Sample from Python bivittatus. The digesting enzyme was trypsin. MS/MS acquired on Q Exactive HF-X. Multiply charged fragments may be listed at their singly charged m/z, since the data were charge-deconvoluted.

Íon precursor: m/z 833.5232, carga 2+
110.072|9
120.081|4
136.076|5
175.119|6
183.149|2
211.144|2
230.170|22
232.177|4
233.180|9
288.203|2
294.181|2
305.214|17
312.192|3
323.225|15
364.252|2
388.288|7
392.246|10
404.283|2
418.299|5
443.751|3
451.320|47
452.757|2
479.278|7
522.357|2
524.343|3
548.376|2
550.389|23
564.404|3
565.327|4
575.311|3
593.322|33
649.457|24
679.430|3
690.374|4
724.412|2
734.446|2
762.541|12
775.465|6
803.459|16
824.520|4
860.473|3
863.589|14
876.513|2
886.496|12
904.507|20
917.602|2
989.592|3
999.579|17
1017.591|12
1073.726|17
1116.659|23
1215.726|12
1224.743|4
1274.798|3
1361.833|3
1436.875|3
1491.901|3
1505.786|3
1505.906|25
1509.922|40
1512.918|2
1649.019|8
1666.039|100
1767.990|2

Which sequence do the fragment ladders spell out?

The uncharged mass of the precursor at m/z 833.5232 (2+) is 1665.032 Da.

y series read C-terminus first; origin at water plus a proton (19.018):
y1 451.320: +432.302 = K(+304.21)
y2 550.389: +99.069 = V
y3 649.457: +99.068 = V
y4 762.541: +113.084 = L/I
y5 863.589: +101.048 = T
y7 1073.726: +210.137 = a gap that could be L/I + P
y9 1274.798: +201.072 = a gap that could be N + S
End of the y ladder to MH+: 391.24 = S with the terminal +304.21

b series, N-terminal residue first, counted from a proton (1.007):
b1 392.246: +391.239 = S with the terminal +304.21
b2 479.278: +87.032 = S
b3 593.322: +114.044 = N
b4 690.374: +97.052 = P
b5 803.459: +113.085 = L/I
b6 904.507: +101.048 = T
b7 1017.591: +113.084 = L/I
b8 1116.659: +99.068 = V
b9 1215.726: +99.067 = V
MH+ - H2O - last b ion: 432.30 = K(+304.21)

The peptide [TMTpro]-SSNPLTIVVK[TMTpro] is the match, with a theoretical mass of 1665.032 Da. Telling L from I takes more than these masses.

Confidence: 99%
Peak annotations:
- internal PL-28, 183.149
- internal PL, 211.144
- internal PLT-18, 294.181
- tag ion, 305.214
- internal PLT, 312.192
- a1, 364.252
- b1, 392.246
- y1, 451.320
- b2, 479.278
- internal PLTIV, 524.343
- y2, 550.389
- a3, 565.327
- b3-18, 575.311
- b3, 593.322
- y3, 649.457
- b4, 690.374
- y4, 762.541
- a5, 775.465
- b5, 803.459
- precursor-18(2+), 824.520
- y5, 863.589
- a6, 876.513
- b6-18, 886.496
- b6, 904.507
- a7, 989.592
- b7-18, 999.579
- b7, 1017.591
- y7, 1073.726
- b8, 1116.659
- b9, 1215.726
- y9, 1274.798
- precursor, 1666.039